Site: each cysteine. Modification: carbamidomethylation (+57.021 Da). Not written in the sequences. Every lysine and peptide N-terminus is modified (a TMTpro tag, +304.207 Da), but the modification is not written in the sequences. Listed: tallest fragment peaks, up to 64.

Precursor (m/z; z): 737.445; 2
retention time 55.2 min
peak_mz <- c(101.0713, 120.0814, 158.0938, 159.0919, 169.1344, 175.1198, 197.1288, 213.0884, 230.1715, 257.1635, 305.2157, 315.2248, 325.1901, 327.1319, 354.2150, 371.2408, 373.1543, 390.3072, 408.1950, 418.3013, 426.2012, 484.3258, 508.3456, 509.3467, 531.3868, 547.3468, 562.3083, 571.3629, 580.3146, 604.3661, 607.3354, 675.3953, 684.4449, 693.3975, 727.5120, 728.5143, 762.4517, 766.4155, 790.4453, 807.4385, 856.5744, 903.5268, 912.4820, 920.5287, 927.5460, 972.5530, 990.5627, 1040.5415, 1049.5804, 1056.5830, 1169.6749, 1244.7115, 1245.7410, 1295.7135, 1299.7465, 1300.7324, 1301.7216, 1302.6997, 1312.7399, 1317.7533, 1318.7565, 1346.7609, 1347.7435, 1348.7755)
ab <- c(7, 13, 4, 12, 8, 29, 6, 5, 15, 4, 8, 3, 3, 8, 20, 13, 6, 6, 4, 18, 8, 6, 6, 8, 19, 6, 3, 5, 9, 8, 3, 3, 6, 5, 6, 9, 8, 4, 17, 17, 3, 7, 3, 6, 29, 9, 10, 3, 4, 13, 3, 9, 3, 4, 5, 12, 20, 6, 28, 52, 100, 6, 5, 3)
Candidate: LEGWLSLPVR, probability 99%
Mods: only the fixed ones
Elemental formula: C63[13C]7H113N15[15N]2O17
Theoretical neutral mass: 1472.8676 Da
Bond coverage: 8 of 9
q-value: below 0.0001
Protein match: Rho-associated protein kinase 2 (Rock2, P70336)
Position in protein: 1153-1162
Species: Mus musculus
Measured neutral mass: 1472.875 Da
Stretches of unproven order: P8-V9
Peak annotations:
175.1198 → y1 +R
371.2408 → y3 +PV
484.3258 → y4 +L
571.3629 → y5 +S
684.4449 → y6 +L
927.5460 → y8 +GW
1056.5830 → y9 +E
418.3013 → b1 +L
547.3468 → b2 +E
604.3661 → b3 +G
790.4453 → b4 +W
903.5268 → b5 +L
990.5627 → b6 +S
158.0938 → y1-NH3
257.1635 → y2-NH3
354.2150 → y3-NH3
972.5530 → b6-H2O
390.3072 → a1
762.4517 → a4
373.1543 → EGW internal
159.0919 → immonium W
305.2157 → whole tag

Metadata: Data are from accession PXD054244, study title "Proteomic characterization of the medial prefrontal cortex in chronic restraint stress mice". Species: Mus musculus. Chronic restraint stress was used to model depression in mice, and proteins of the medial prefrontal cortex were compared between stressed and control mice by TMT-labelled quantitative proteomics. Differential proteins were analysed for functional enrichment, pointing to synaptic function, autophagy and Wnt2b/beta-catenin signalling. Sample details: material: medial prefrontal cortex. The peptides result from digestion with trypsin. The instrument in this experiment was Orbitrap Fusion Lumos.